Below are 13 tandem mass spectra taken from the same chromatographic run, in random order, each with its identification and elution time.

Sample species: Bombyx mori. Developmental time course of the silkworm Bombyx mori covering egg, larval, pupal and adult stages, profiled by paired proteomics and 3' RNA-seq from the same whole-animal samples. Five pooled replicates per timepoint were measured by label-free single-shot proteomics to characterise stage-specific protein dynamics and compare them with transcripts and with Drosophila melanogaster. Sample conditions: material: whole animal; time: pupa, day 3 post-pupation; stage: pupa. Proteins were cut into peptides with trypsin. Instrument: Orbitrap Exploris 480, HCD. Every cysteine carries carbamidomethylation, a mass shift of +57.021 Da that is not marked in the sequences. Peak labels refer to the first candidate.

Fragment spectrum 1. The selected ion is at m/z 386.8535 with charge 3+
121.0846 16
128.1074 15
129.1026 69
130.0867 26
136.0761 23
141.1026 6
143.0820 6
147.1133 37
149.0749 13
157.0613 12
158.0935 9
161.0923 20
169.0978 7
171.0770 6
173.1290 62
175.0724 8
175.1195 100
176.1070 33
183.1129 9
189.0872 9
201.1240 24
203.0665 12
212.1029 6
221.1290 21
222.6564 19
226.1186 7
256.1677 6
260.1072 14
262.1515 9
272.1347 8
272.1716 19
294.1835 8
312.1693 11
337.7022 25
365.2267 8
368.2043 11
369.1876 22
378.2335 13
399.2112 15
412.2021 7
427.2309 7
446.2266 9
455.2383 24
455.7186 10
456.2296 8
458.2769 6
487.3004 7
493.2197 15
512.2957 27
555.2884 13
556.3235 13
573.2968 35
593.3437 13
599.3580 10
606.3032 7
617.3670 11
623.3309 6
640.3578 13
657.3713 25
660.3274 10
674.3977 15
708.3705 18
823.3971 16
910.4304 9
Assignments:
147.1133: y1 +K
294.1835: y2 +F
593.3437: y5 +GNK
708.3705: y6 +D
823.3971: y7 +D
412.2021: y7 2+
910.4304: y8 +S
455.7186: y8 2+
129.1026: y1-H2O
130.0867: y1-NH3
221.1290: a2
Candidate: FTSDDGNKFK, high, 99%
Retention time: 29.9 min

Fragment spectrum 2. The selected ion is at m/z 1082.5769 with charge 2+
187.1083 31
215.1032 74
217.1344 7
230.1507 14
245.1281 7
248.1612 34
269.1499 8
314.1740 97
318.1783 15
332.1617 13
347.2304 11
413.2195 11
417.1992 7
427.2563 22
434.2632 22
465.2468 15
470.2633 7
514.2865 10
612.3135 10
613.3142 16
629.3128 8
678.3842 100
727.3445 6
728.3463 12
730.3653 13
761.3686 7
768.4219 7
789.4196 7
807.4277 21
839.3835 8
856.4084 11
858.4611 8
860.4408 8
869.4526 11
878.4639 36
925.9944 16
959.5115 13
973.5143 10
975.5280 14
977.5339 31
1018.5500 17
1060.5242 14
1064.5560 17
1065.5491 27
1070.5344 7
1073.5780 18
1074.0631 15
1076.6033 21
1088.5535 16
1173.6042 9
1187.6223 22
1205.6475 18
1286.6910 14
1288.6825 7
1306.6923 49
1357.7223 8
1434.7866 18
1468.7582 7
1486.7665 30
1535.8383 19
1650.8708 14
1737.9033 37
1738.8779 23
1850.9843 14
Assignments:
248.1612: y2 +TK
347.2304: y3 +V
434.2632: y4 +S
678.3842: y6 +PF
807.4277: y7 +E
878.4639: y8 +A
977.5339: y9 +V
1076.6033: y10 +V
1205.6475: y11 +E
1306.6923: y12 +T
1434.7866: y13 +K
1535.8383: y14 +T
768.4219: y14 2+
1650.8708: y15 +D
1737.9033: y16 +S
869.4526: y16 2+
1850.9843: y17 +I
925.9944: y17 2+
975.5280: y18 2+ +V
215.1032: b2 +DV
314.1740: b3 +V
427.2563: b4 +I
514.2865: b5 +S
629.3128: b6 +D
730.3653: b7 +T
858.4611: b8 +K
959.5115: b9 +T
1088.5535: b10 +E
1187.6223: b11 +V
1286.6910: b12 +V
1357.7223: b13 +A
1486.7665: b14 +E
230.1507: y2-H2O
789.4196: y7-H2O
1288.6825: y12-H2O
1070.5344: b10-H2O
1468.7582: b14-H2O
187.1083: a2
1073.5780: prec-H2O 2+
1074.0631: prec-NH3 2+
217.1344: int PF-CO
245.1281: int PF
332.1617: int PFS
417.1992: int ISDT
Candidate: DVVISDTKTEVVAEPFSVTK, high, 99%
Retention time: 86.5 min

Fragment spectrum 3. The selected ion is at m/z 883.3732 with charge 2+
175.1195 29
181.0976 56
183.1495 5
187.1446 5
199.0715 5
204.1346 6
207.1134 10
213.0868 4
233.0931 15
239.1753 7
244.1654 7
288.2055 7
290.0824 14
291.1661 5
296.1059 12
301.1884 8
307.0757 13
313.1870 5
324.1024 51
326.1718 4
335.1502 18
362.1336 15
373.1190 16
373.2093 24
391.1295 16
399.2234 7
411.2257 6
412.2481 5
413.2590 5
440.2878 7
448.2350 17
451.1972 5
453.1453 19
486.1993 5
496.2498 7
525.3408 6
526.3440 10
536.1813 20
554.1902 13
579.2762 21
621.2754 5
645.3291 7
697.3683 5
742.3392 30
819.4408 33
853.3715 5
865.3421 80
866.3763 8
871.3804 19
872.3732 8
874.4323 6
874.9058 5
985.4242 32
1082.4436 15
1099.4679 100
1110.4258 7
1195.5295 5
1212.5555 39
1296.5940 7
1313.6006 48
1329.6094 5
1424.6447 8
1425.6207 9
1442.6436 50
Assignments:
175.1195: y1 +R
335.1502: y2 +C
448.2350: y3 +L
579.2762: y4 +M
742.3392: y5 +Y
871.3804: y6 +E
985.4242: y7 +N
1099.4679: y8 +N
1212.5555: y9 +I
1313.6006: y10 +T
1442.6436: y11 +E
324.1024: b2 +YC
453.1453: b3 +E
554.1902: b4 +T
853.3715: y6-H2O
1082.4436: y8-NH3
1195.5295: y9-NH3
1424.6447: y11-H2O
1425.6207: y11-NH3
536.1813: b4-H2O
296.1059: a2
290.0824: int CE
373.1190: int CET-H2O
391.1295: int CET
Candidate: YCETINNEYMLCR, high, 99%
Retention time: 70.3 min

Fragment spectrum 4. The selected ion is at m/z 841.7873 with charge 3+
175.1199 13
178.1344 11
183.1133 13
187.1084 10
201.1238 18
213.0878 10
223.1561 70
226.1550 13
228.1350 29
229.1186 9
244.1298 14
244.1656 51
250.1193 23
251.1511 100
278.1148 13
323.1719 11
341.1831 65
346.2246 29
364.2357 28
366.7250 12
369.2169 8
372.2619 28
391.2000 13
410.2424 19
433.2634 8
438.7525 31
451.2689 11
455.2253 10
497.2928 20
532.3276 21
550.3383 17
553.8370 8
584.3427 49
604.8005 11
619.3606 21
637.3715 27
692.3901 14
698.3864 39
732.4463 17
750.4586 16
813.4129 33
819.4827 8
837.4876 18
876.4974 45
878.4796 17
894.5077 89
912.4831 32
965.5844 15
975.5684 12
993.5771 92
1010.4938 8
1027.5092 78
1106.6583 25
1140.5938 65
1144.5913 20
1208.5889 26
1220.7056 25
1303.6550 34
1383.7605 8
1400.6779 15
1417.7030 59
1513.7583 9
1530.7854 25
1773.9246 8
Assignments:
244.1656: y2 +PK
372.2619: y3 +K
584.3427: y5 +PD
698.3864: y6 +N
813.4129: y7 +D
912.4831: y8 +V
1027.5092: y9 +D
1140.5938: y10 +L
1303.6550: y11 +Y
1417.7030: y12 +N
1530.7854: y13 +I
1773.9246: y16 +SGV
251.1511: b2 +HL
364.2357: b3 +I
451.2689: b4 +S
550.3383: b5 +V
637.3715: b6 +S
750.4586: b7 +L
837.4876: b8 +S
894.5077: b9 +G
993.5771: b10 +V
497.2928: b10 2+
1106.6583: b11 +I
553.8370: b11 2+
1220.7056: b12 +N
1383.7605: b13 +Y
692.3901: b13 2+
226.1550: y2-H2O
341.1831: y6-NH3 2+
1400.6779: y12-NH3
1513.7583: y13-NH3
346.2246: b3-H2O
532.3276: b5-H2O
619.3606: b6-H2O
732.4463: b7-H2O
366.7250: b7-H2O 2+
819.4827: b8-H2O
410.2424: b8-H2O 2+
876.4974: b9-H2O
438.7525: b9-H2O 2+
975.5684: b10-H2O
223.1561: a2
965.5844: a10
183.1133: int IS-H2O
187.1084: int SV
201.1238: int IS
213.0878: int PD
228.1350: int IN
229.1186: int LD
244.1298: int DK
250.1193: int NY-CO
278.1148: int NY
391.2000: int INY
455.2253: int NPDK
Candidate: HLISVSLSGVINYLDVDNPDKPK, high, 99%
Retention time: 107.6 min

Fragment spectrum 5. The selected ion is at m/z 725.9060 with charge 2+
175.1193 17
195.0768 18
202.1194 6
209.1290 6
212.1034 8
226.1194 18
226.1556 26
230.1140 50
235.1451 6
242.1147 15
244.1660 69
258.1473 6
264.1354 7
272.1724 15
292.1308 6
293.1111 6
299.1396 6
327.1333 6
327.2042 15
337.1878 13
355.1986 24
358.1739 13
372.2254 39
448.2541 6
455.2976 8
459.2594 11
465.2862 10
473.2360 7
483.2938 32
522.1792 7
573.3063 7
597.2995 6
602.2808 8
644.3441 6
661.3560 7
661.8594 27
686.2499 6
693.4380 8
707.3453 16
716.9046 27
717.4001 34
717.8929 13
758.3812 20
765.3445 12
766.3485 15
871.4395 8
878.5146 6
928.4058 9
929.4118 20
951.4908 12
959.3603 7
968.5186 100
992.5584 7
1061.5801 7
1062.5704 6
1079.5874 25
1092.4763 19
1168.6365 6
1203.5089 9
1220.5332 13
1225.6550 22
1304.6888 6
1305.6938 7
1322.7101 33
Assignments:
372.2254: y3 +PQK
459.2594: y4 +S
573.3063: y5 +N
758.3812: y7 +GQ
968.5186: y9 +PI
1168.6365: y11 +SL
1225.6550: y12 +G
1322.7101: y13 +P
661.8594: y13 2+
226.1556: b2 +KP
483.2938: b5 +GSL
693.4380: b7 +PI
878.5146: b9 +GQ
992.5584: b10 +N
1079.5874: b11 +S
1304.6888: b13 +PQ
258.1473: y2-NH3
355.1986: y3-NH3
951.4908: y9-NH3
1305.6938: y13-NH3
209.1290: b2-NH3
465.2862: b5-H2O
1061.5801: b11-H2O
1062.5704: b11-NH3
644.3441: b13-NH3 2+
455.2976: a5
716.9046: prec-H2O 2+
717.4001: prec-NH3 2+
226.1194: int PQ
242.1147: int PGS
597.2995: int PIGQNS
Candidate: KPGSLPIGQNSPQK, high, 99%
Likely interfering peptide: TQQYYYENDPK (2+, m/z 724.82): b2 230.1140, y2 244.1660, b3 358.1739, y4 473.2360, y5 602.2808, y6 765.3445, y7 928.4058
Retention time: 40.3 min

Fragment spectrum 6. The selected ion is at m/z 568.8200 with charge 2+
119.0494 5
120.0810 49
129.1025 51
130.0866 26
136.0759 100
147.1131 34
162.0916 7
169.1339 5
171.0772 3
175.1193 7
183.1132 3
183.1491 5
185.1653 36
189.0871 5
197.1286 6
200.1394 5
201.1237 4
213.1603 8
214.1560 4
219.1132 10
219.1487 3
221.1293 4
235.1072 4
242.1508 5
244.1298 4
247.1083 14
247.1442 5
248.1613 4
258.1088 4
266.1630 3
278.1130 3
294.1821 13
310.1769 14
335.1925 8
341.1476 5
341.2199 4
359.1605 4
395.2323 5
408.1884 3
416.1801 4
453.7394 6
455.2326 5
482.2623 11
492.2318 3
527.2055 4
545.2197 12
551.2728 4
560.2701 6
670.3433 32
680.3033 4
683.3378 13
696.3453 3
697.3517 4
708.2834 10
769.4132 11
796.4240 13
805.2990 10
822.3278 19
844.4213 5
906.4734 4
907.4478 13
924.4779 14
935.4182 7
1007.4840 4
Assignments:
147.1131: y1 +K
248.1613: y2 +T
335.1925: y3 +S
482.2623: y4 +F
683.3378: y6 +NS
796.4240: y7 +I
924.4779: y8 +Q
213.1603: b2 +VI
341.2199: b3 +Q
129.1025: y1-H2O
130.0866: y1-NH3
906.4734: y8-H2O
907.4478: y8-NH3
453.7394: y8-H2O 2+
185.1653: a2
120.0810: immonium F
Candidate: VIQINSFSTK, high, 99%
Likely interfering peptide: KDGDEYNLVTSSTFK (3+, m/z 568.61): b2 244.1298, y2 294.1821, y3 395.2323, b4 416.1801, b5 545.2197, y6 670.3433, b6 708.2834, y7 769.4132, b7 822.3278, b8 935.4182
Retention time: 65.8 min

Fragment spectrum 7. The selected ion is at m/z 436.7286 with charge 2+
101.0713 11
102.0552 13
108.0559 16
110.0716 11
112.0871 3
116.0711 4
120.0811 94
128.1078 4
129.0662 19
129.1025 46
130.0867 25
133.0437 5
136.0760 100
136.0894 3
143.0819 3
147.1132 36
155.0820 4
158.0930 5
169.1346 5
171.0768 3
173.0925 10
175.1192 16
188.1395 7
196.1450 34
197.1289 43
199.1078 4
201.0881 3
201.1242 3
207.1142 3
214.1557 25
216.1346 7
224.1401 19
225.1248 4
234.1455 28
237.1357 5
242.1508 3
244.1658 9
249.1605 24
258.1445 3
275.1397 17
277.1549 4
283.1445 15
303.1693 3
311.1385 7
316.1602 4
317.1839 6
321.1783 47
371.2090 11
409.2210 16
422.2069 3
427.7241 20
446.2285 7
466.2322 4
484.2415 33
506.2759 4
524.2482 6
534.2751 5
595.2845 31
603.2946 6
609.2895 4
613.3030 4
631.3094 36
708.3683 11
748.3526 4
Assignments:
147.1132: y1 +K
234.1455: y2 +S
321.1783: y3 +S
484.2415: y4 +Y
631.3094: y5 +F
316.1602: y5 2+
242.1508: b2 +QI
129.1025: y1-H2O
130.0867: y1-NH3
216.1346: y2-H2O
303.1693: y3-H2O
466.2322: y4-H2O
613.3030: y5-H2O
224.1401: b2-H2O
225.1248: b2-NH3
371.2090: b3-H2O
534.2751: b4-H2O
101.0713: a1
214.1557: a2
427.7241: prec-H2O 2+
283.1445: int FY-CO
311.1385: int FY
120.0811: immonium F
136.0760: immonium Y
Candidate: QIFYSSK, high, 99%
Retention time: 43.1 min

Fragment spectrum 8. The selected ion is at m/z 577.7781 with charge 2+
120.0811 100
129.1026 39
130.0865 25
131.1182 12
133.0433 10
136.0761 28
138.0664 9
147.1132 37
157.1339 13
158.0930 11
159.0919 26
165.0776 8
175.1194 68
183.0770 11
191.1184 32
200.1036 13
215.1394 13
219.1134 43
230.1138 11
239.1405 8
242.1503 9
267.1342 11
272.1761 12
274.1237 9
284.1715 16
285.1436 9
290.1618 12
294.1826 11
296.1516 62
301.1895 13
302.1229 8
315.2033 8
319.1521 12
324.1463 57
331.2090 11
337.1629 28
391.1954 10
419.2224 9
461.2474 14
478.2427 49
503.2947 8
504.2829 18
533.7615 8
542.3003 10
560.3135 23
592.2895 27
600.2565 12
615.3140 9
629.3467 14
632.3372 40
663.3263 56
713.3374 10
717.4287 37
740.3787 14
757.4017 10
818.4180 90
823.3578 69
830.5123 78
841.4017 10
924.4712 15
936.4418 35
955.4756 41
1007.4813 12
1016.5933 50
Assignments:
175.1194: y1 +R
461.2474: y4 +TQG
592.2895: y5 +M
663.3263: y6 +A
823.3578: y7 +C
936.4418: y8 +L
1007.4813: y9 +A
219.1134: b2 +FA
158.0930: y1-NH3
191.1184: a2
120.0811: immonium F
133.0433: immonium C(cam)
Candidate: FALCAMTQGR, high, 99%
Retention time: 69.7 min

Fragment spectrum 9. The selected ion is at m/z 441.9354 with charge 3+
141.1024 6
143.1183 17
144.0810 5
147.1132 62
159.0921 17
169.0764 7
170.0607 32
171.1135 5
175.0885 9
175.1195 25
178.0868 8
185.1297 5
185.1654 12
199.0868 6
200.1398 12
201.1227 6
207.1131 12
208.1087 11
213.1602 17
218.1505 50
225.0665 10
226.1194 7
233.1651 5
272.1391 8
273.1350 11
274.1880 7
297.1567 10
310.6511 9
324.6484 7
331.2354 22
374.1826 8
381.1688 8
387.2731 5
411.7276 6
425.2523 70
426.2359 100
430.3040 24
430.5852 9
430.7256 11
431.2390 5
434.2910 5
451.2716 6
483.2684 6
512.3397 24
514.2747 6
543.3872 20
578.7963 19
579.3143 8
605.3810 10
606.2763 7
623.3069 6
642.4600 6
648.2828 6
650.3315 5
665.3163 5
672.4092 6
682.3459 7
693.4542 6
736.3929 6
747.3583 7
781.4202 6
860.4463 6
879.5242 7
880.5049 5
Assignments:
147.1132: y1 +K
218.1505: y2 +A
331.2354: y3 +L
430.3040: y4 +V
543.3872: y5 +L
642.4600: y6 +V
434.2910: y8 2+ +PQ
512.3397: y9 2+ +R
605.3810: y10 2+ +W
682.3459: b5
781.4202: b6 +V
200.1398: y2-H2O
201.1227: y2-NH3
665.3163: b5-NH3
273.1350: a2
159.0921: immonium W
Candidate: NWRPQVLVLAK, high, 99%
Retention time: 77.6 min

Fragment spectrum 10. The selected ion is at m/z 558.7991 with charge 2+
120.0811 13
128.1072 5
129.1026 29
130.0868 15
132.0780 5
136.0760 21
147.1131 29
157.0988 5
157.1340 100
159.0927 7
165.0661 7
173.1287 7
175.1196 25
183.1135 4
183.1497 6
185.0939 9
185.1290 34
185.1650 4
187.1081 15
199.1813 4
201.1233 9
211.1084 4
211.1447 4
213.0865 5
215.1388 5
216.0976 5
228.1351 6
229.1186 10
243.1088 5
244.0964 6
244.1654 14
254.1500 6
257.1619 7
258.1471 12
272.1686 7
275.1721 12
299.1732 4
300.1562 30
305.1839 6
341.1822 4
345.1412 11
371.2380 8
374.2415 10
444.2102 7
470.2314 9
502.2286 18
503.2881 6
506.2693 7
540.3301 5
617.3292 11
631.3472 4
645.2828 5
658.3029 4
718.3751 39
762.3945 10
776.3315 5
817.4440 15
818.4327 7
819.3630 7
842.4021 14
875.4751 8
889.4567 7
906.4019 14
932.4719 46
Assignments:
147.1131: y1 +K
275.1721: y2 +Q
374.2415: y3 +V
503.2881: y4 +E
617.3292: y5 +N
718.3751: y6 +T
817.4440: y7 +V
932.4719: y8 +D
185.1290: b2 +AL
300.1562: b3 +D
129.1026: y1-H2O
130.0868: y1-NH3
257.1619: y2-H2O
258.1471: y2-NH3
157.1340: a2
173.1287: int VT-CO
183.1135: int VT-H2O
201.1233: int VT
216.0976: int TN
228.1351: int VQ
229.1186: int LD
345.1412: int TNE
444.2102: int VTNE
Candidate: ALDVTNEVQK, high, 99%
Retention time: 47.0 min

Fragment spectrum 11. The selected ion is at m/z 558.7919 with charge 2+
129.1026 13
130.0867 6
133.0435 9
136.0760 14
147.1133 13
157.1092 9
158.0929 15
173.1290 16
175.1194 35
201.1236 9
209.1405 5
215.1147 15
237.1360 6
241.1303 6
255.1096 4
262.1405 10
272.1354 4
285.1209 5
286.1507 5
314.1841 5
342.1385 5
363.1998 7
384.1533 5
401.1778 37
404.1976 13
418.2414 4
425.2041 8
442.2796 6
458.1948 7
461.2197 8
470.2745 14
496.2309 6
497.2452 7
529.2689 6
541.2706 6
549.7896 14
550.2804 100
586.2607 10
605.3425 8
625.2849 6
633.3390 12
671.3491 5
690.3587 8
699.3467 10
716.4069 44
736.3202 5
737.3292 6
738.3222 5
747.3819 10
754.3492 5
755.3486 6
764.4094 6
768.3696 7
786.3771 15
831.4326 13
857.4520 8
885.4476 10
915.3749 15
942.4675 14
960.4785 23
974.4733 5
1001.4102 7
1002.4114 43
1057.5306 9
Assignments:
175.1194: y1 +R
418.2414: y4 +SVG
716.4069: y7 +GQL
831.4326: y8 +D
960.4785: y9 +E
286.1507: b2 +RE
401.1778: b3 +D
458.1948: b4 +G
586.2607: b5 +Q
699.3467: b6 +L
786.3771: b7 +S
885.4476: b8 +V
942.4675: b9 +G
157.1092: y1-H2O
158.0929: y1-NH3
215.1147: y2-NH3
314.1841: y3-NH3
384.1533: b3-NH3
285.1209: b5-NH3 2+
768.3696: b7-H2O
671.3491: a6
857.4520: a8
549.7896: prec-H2O 2+
550.2804: prec-NH3 2+
173.1290: int LS-CO
201.1236: int LS
Candidate: REDGQLSVGR, high, 99%
Retention time: 29.6 min

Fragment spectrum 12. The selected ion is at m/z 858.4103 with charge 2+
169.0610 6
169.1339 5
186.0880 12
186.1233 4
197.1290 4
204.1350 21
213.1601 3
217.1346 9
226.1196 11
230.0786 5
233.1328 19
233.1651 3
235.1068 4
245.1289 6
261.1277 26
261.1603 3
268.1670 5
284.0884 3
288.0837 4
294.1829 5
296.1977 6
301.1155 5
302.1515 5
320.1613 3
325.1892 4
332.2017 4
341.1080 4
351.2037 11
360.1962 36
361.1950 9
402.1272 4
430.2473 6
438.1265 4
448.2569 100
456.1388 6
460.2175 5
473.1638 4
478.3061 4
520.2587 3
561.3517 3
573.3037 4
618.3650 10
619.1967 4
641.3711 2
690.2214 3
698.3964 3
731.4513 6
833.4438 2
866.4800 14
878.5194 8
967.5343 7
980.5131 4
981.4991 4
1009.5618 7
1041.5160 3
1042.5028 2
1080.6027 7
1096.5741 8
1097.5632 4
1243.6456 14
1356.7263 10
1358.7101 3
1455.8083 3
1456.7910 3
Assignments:
204.1350: y2 +GK
351.2037: y3 +F
448.2569: y4 +P
618.3650: y6 +GI
731.4513: y7 +L
878.5194: y8 +F
1009.5618: y9 +M
1080.6027: y10 +A
1243.6456: y11 +Y
186.0880: b2 +AN
301.1155: b3 +D
473.1638: b5 +GD
186.1233: y2-H2O
430.2473: y4-H2O
169.0610: b2-NH3
284.0884: b3-NH3
341.1080: b4-NH3
456.1388: b5-NH3
619.1967: b6-NH3
217.1346: int PF-CO
230.0786: int ND
233.1651: int FL-CO
235.1068: int YA
245.1289: int PF
261.1603: int FL
268.1670: int GIP
288.0837: int DGD
302.1515: int PFG
402.1272: int NDGD
Candidate: ANDGDYAMFLGIPFGK, high, 99%
Retention time: 113.6 min

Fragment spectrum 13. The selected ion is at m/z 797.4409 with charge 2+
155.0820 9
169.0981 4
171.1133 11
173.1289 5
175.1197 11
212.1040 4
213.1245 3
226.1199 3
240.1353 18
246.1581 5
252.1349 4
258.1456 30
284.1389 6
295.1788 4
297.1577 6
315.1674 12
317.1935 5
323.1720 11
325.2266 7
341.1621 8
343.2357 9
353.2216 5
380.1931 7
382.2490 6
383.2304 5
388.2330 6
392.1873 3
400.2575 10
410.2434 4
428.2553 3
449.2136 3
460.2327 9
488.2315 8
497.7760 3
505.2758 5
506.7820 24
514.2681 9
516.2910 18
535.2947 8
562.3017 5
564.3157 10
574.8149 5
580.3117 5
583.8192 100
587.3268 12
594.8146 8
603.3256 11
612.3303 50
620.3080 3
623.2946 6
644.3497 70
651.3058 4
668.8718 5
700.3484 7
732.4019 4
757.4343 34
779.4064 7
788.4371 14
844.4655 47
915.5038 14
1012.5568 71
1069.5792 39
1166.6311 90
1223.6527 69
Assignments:
175.1197: y1 +R
246.1581: y2 +A
317.1935: y3 +A
388.2330: y4 +A
516.2910: y6 +GA
587.3268: y7 +A
644.3497: y8 +G
757.4343: y9 +L
844.4655: y10 +S
915.5038: y11 +A
1012.5568: y12 +P
506.7820: y12 2+
1069.5792: y13 +G
535.2947: y13 2+
1166.6311: y14 +P
583.8192: y14 2+
1223.6527: y15 +G
612.3303: y15 2+
668.8718: y16 2+ +L
171.1133: b2 +LG
258.1456: b3 +S
428.2553: b5 +LG
497.7760: y12-H2O 2+
574.8149: y14-H2O 2+
603.3256: y15-H2O 2+
240.1353: b3-H2O
353.2216: b4-H2O
410.2434: b5-H2O
564.3157: b7-H2O
732.4019: b9-H2O
400.2575: a5
788.4371: prec-H2O 2+
155.0820: int GP
169.0981: int PA
212.1040: int GPG
226.1199: int GPA
252.1349: int PGP
315.1674: int GSLG
323.1720: int PGPA
Candidate: LGSLGPGPASLGAGAAAAR, high, 99%
Retention time: 73.9 min